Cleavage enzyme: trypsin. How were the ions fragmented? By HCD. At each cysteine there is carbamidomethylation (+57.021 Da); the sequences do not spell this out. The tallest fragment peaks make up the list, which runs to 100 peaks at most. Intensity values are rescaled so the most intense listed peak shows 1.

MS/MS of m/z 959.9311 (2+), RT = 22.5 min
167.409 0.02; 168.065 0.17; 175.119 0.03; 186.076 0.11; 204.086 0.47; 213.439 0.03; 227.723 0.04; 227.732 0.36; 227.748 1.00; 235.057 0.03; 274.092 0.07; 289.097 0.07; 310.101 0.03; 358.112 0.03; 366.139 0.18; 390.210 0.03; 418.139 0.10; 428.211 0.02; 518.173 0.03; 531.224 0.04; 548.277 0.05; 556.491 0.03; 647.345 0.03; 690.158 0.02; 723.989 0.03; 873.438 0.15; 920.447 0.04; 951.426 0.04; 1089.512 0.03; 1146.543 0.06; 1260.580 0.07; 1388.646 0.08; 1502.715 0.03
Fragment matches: 175.119 [y1 +R], 390.210 [y3 +SQ], 548.277 [y5 +SA], 647.345 [y6 +V], 873.438 [y8 +PE], 1089.512 [y10 +SE], 1146.543 [y11 +G], 1260.580 [y12 +N], 1388.646 [y13 +Q], 289.097 [b2 +CQ], 418.139 [b3 +E], 531.224 [b4 +I], 951.426 [parent-NH3++]
Potential peptides:
1. CQEIQNGSEPEVSASQR | 0.99
Mods: only the fixed ones
Elemental formula: C75H123N25O32S
Calculated monoisotopic mass: 1917.8487 Da
Intensity explained: 22%
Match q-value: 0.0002
Precursor neutral mass: 1917.848 Da